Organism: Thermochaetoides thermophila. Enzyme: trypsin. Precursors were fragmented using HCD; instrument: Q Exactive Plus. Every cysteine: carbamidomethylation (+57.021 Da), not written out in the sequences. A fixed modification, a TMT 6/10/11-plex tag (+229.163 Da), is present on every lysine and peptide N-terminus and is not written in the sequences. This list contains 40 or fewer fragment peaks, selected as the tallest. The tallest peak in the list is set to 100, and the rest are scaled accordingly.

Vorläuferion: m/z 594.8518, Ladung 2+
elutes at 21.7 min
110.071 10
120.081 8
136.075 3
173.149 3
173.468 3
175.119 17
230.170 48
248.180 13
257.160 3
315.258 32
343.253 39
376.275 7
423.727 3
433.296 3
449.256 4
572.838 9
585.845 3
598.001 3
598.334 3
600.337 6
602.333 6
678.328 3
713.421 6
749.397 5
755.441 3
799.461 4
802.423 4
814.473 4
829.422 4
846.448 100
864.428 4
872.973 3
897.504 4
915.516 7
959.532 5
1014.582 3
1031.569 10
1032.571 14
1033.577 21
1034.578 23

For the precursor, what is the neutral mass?
The expression (m/z − 1.00728) × 2 evaluates to 1187.689 Da.

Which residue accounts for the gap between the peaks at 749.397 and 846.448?
Spacing 97.051 -> proline (P), residue mass 97.053.

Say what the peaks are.
175.119 [y1], 749.397 [y6], 846.448 [y7], 423.727 [y7 2+], 343.253 [b1], 600.337 [b3], 713.421 [b4], 814.473 [b5], 915.516 [b6], 1014.582 [b7], 257.160 [y2-NH3], 829.422 [y7-NH3], 897.504 [b6-H2O], 315.258 [a1], 585.845 [precursor-H2O 2+], 230.170 [whole tag]

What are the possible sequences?
IPCLTTVR (near certain)

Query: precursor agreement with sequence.
The calculated m/z is 594.8522, so the error is -0.7 ppm.

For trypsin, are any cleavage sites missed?
Count: 0.

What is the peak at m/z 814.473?
The annotation at m/z 814.473 is b5, which stands for the first 5 residues (IPCLT), charge 1+.

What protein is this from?
Glucoamylase (CTHT_0020730, G0S3E5, Chaetomium thermophilum), residues 540 to 547.